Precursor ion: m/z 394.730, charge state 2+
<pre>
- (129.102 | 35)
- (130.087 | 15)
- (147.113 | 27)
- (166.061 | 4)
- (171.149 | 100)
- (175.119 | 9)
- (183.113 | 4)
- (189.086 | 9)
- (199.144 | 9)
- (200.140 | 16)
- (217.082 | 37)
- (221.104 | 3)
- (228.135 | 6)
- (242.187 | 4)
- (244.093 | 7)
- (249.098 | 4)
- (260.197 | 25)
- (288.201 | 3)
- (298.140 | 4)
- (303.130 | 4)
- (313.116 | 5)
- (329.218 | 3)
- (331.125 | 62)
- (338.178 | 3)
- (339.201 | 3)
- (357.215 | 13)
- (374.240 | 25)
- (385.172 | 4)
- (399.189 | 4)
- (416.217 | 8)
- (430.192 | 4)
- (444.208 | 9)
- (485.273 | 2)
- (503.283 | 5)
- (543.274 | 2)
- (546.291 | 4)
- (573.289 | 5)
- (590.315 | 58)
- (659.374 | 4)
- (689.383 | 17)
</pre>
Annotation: y_1 +K at 147.11, y_2 +L at 260.20, y_3 +N at 374.24, y_4 +E at 503.28, y_5 +S at 590.32, y_6 +V at 689.38, b_2 +VV at 199.14, y_1-H2O at 129.10, y_1-NH3 at 130.09, y_2-H2O at 242.19, y_3-NH3 at 357.22, y_4-H2O at 485.27, y_5-NH3 at 573.29, a_2 at 171.15, internal-SE-CO at 189.09, internal-NL-CO at 200.14, internal-SE at 217.08, internal-NL at 228.14, internal-EN at 244.09, internal-SEN-H2O at 313.12, internal-SEN at 331.13, internal-VSEN at 430.19, internal-SENL at 444.21
Possible identities:
  VVSENLK | 0.99
Modifications: none; Calculated mass: 787.4440 Da; Intensity explained: 87%; Bond coverage: 6 of 6; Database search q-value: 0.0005; Protein match: Uncharacterized protein (TDE_0843, Q73PF6); Protein positions: 74-80; Order not shown by the fragments: none

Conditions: The sample was taken from Treponema denticola ATCC 35405. Sample conditions: strain: ATCC 35405. The proteins had been digested by trypsin. MS2 spectra: HCD, acquired on Q Exactive.